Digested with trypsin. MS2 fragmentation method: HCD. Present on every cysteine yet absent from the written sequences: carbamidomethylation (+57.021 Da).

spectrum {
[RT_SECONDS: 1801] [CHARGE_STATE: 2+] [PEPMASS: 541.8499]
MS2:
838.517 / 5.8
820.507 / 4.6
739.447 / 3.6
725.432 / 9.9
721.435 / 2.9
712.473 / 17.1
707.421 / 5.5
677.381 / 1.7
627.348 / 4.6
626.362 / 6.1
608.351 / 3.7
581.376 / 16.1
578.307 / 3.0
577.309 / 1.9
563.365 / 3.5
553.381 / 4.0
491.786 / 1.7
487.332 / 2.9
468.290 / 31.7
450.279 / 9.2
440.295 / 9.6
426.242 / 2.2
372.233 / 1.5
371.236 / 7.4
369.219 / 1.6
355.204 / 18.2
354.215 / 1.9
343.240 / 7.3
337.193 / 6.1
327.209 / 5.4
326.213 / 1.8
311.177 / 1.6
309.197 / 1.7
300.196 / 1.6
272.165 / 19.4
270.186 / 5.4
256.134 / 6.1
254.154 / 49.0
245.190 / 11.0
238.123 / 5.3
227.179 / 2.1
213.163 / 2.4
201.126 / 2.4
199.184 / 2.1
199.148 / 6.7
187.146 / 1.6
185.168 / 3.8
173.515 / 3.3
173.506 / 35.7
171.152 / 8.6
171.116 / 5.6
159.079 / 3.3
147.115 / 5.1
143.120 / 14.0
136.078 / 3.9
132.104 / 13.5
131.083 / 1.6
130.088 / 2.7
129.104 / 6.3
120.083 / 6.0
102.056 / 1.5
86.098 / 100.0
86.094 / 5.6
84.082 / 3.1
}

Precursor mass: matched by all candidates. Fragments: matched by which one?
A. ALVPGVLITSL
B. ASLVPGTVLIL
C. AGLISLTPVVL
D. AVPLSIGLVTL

Candidate B, ASLVPGTVLIL. Matched b and y ions per candidate: 1 for A, 10 for B, 1 for C and 4 for D.

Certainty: high, 99%
Peak identities:
mz,ion
86.098,imm L/I
131.083,a2+
132.104,y1+
159.079,b2+
185.168,internal LV-CO
201.126,internal SL
213.163,internal LV
227.179,y2-H2O+
238.123,internal PGT-H2O
245.190,y2+
254.154,b3-H2O+
256.134,internal PGT
272.165,b3+
300.196,internal SLV
343.240,a4+
355.204,internal VPGT
371.236,b4+
440.295,a5+
450.279,b5-H2O+
468.290,b5+
581.376,internal PGTVLI
608.351,b7-H2O+
626.362,b7+
707.421,b8-H2O+
712.473,y7+
725.432,b8+
820.507,b9-H2O+
838.517,b9+